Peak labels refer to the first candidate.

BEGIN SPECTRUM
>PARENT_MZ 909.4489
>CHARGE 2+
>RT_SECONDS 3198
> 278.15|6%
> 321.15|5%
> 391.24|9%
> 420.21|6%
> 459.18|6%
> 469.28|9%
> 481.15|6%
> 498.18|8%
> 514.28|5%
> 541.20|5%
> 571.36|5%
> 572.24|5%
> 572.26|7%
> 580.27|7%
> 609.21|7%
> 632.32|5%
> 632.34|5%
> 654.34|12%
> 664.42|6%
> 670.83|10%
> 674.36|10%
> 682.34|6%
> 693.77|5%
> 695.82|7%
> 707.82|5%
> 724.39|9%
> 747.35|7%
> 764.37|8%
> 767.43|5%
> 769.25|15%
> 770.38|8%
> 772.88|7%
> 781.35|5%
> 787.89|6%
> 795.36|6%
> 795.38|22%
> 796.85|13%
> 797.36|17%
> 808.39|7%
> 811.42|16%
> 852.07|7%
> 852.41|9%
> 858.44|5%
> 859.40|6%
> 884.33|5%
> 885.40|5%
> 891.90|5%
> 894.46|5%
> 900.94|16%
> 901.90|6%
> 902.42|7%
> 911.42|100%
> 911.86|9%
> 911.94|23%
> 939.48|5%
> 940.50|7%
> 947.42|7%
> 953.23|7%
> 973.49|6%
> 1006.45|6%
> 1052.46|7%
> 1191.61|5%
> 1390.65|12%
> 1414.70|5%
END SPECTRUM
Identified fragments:
580.27: y4
654.34: b6
695.82: y11²⁺
767.43: b7
795.38: y13²⁺
808.39: y6
900.94: prec-NH3²⁺
1390.65: y11
Proposed sequence: LDAKPELQDLDEEFR (confidence 90%)
Mods: none; Chemical formula: C79H124N20O29; Error: -0.6 ppm; Intensity explained: 15%; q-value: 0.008; From protein: WASH complex subunit 5 (WASHC5, Q12768); Protein's organism: Homo sapiens; Measured neutral mass: 1816.883 Da

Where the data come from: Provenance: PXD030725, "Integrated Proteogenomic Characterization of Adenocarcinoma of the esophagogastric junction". Sample source (organism): Homo sapiens. Sample conditions: material: esophagogastric junction tissue. The protease used was trypsin. Mass spectrometer used: autoflex.